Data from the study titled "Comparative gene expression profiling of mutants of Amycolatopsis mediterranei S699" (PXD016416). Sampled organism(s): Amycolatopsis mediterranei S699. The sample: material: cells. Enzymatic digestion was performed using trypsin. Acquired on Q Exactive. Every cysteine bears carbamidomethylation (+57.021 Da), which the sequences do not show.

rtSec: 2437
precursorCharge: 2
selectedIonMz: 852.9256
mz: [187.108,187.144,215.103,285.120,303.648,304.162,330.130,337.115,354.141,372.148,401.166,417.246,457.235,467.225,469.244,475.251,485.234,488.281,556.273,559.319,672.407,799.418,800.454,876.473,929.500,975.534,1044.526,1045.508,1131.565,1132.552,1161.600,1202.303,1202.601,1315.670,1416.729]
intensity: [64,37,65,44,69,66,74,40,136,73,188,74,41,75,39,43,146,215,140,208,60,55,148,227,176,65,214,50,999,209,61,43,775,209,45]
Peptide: SSGGTLASDEQLAALRE (99%)
PTMs: none
Formula: C69H117N21O29
Theoretical neutral mass: 1703.8326 Da
Bond coverage: 12 of 16
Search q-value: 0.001
Protein match: Small ribosomal subunit protein bS1 (rpsA, A0A9R0UBF5)
Protein's organism: Amycolatopsis mediterranei
Neutral mass: 1703.837 Da
Cleavage: one end was not made by the enzyme
Assigned peaks:
y2	304.162
b5-H2O	372.148
y3	417.246
b6-H2O	485.234
y4	488.281
b7-H2O	556.273
y5	559.319
y6	672.407
y7	800.454
y8	929.500
y9	1044.526
y10	1131.565
y11	1202.601
y12	1315.670
y13	1416.729